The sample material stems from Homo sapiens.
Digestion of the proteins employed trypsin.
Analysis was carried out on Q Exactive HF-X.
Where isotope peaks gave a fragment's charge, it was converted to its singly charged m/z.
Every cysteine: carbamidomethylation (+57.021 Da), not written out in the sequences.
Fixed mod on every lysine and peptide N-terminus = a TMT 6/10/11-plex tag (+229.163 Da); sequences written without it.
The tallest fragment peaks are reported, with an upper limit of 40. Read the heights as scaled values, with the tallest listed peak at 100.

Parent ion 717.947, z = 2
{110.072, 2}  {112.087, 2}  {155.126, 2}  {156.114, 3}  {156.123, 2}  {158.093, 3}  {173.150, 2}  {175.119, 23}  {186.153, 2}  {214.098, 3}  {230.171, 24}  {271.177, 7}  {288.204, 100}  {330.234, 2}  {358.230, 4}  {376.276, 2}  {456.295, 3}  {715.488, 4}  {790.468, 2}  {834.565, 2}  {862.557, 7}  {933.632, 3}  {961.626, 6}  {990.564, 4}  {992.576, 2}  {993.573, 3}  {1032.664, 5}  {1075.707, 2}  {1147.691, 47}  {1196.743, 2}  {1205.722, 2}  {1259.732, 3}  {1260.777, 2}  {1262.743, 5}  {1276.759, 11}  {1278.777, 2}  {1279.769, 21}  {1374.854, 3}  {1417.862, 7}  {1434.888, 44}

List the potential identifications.
1) QKFVADLR, probability 0.99

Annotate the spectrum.
175.119 -> y1, 288.204 -> y2, 358.230 -> b1, 715.488 -> b2, 862.557 -> b3, 961.626 -> b4, 1032.664 -> b5, 1147.691 -> b6, 1260.777 -> b7, 158.093 -> y1-NH3, 271.177 -> y2-NH3, 330.234 -> a1, 834.565 -> a3, 933.632 -> a4, 1434.888 -> precursor, 112.087 -> imm(R-NH3), 230.171 -> tag ion

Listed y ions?
y1 and y2.